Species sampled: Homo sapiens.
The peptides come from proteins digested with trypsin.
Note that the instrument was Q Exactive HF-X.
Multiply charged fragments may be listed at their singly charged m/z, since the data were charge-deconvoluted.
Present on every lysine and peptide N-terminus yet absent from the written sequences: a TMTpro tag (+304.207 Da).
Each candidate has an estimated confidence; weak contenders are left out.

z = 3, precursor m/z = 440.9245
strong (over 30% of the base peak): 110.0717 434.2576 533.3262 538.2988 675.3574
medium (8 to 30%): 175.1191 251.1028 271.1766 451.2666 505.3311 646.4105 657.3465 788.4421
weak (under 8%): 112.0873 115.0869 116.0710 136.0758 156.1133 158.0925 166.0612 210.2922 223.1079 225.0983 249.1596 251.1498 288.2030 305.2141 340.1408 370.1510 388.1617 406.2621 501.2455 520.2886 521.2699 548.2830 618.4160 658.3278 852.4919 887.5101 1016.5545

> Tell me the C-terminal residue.
It is arginine (R).

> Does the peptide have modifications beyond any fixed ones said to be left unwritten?
Modifications to report: none.

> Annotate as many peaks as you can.
y1 +R 175.1191
y2 +L 288.2030
y3 +Y 451.2666
y4 +S 538.2988
y5 +H 675.3574
y6 +L 788.4421
y7 +V 887.5101
b1 +E 434.2576
b2 +V 533.3262
b3 +L 646.4105
y1-NH3 158.0925
y2-NH3 271.1766
y4-H2O 520.2886
y4-NH3 521.2699
y5-H2O 657.3465
y5-NH3 658.3278
b5-H2O 852.4919
a1 406.2621
a2 505.3311
a3 618.4160
internal SY-CO 223.1079
internal HS 225.0983
internal SY 251.1028
internal LH 251.1498
internal HSY-H2O 370.1510
internal HSY 388.1617
internal LHSY 501.2455
Imm-H 110.0717
Imm-R-NH3 112.0873
Imm-Y 136.0758
cleaved tag 305.2141

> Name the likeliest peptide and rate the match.
EVLHSYLR (very strong, 99%)

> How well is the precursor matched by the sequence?
The error is -0.4 ppm relative to the theoretical m/z of 440.9247.

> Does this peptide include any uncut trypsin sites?
None present.